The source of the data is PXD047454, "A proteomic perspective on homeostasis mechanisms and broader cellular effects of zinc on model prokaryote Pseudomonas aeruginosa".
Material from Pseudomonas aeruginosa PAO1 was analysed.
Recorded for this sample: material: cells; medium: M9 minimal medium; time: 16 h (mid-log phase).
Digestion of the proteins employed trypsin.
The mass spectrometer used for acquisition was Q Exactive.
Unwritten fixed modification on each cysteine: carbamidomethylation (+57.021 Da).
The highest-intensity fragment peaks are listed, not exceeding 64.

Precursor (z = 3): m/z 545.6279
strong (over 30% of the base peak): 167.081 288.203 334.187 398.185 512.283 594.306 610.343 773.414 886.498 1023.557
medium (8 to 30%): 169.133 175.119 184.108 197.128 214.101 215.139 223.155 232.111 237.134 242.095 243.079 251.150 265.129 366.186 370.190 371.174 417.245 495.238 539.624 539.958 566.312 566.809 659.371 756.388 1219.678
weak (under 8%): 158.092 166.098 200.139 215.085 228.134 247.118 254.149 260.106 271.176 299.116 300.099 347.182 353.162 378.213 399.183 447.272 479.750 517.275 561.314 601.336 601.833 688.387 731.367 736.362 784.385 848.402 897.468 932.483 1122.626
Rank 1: QMGVPVHINIEEIR
Confidence in the match: 0.99
Alternatives: -
Mass error: +0.5 ppm
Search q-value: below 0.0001
From protein: Small ribosomal subunit protein uS3 (rpsC, Q9HWE1)
Residues: 94-107
Organism: Pseudomonas aeruginosa
Neutral mass: 1633.862 Da
Residues whose order the peaks leave open: Q1-M2, G3-V4, I10-E11
Fragment assignments: 158.092 [y1-NH3] | 169.133 [internal-VP-CO] | 175.119 [y1] | 197.128 [internal-VP] | 200.139 [internal-IN-CO] | 223.155 [internal-HI-CO] | 228.134 [internal-IN] | 232.111 [a2] | 237.134 [internal-VH] | 242.095 [b2-H2O] | 243.079 [b2-NH3] | 251.150 [internal-HI] | 254.149 [internal-GVP] | 260.106 [b2] | 271.176 [y2-NH3] | 288.203 [y2] | 299.116 [b3-H2O] | 300.099 [b3-NH3] | 334.187 [internal-PVH] | 366.186 [b7-H2O++] | 398.185 [b4-H2O] | 417.245 [y3] | 447.272 [internal-PVHI] | 479.750 [b9-H2O++] | 495.238 [b5-H2O] | 512.283 [y8++] | 539.624 [p-H2O+++] | 539.958 [p-H2O+++ iso1] | 561.314 [internal-PVHIN] | 594.306 [b6-H2O] | 601.336 [y10-H2O++] | 601.833 [y10-NH3++] | 610.343 [y10++] | 659.371 [y5] | 688.387 [y12++] | 731.367 [b7-H2O] | 756.388 [y6-NH3] | 773.414 [y6] | 886.498 [y7] | 1023.557 [y8] | 1122.626 [y9] | 1219.678 [y10]